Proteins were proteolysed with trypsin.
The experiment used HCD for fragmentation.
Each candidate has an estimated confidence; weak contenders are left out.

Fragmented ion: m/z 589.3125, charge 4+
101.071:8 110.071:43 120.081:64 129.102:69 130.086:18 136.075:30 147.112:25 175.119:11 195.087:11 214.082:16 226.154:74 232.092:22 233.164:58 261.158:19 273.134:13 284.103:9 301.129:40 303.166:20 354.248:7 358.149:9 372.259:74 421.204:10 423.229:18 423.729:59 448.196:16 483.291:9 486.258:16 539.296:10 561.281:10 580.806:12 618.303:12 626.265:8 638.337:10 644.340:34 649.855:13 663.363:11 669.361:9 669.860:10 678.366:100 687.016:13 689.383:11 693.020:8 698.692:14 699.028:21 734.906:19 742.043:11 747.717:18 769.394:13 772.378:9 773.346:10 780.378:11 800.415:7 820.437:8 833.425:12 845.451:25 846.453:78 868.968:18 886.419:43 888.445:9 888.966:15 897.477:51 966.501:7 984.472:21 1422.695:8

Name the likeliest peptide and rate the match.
{"LFYHGPGNLGIRPDQTSEPKK": 0.99}

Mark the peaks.
- 101.071: immonium Q
- 110.071: immonium H
- 120.081: immonium F
- 129.102: y1-H2O
- 130.086: y1-NH3
- 136.075: immonium Y
- 147.112: y1
- 195.087: internal HG
- 226.154: internal PK
- 233.164: a2
- 261.158: b2
- 273.134: internal YH-CO
- 301.129: internal YH
- 354.248: y3-H2O
- 358.149: internal YHG
- 372.259: y3
- 448.196: internal FYH
- 483.291: y4-H2O
- 561.281: b4
- 618.303: b5
- 644.340: y18+++
- 649.855: y11++
- 663.363: b12++
- 669.361: y12-H2O++
- 669.860: y12-H2O++ isotope
- 678.366: y12++
- 689.383: y6
- 698.692: y19+++
- 699.028: y19+++ isotope
- 734.906: y13++
- 747.717: y20+++
- 769.394: b14++
- 772.378: b7
- 800.415: y7-NH3
- 820.437: y15++
- 833.425: b15++
- 868.968: y16++
- 886.419: b8
- 888.966: y17-NH3++
- 897.477: y17++

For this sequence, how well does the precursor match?
Calculated m/z 589.3117 implies an error of +1.3 ppm.

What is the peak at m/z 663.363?
Ion b12++ is the peak at m/z 663.363: the first 12 residues (LFYHGPGNLGIR), charge 2+.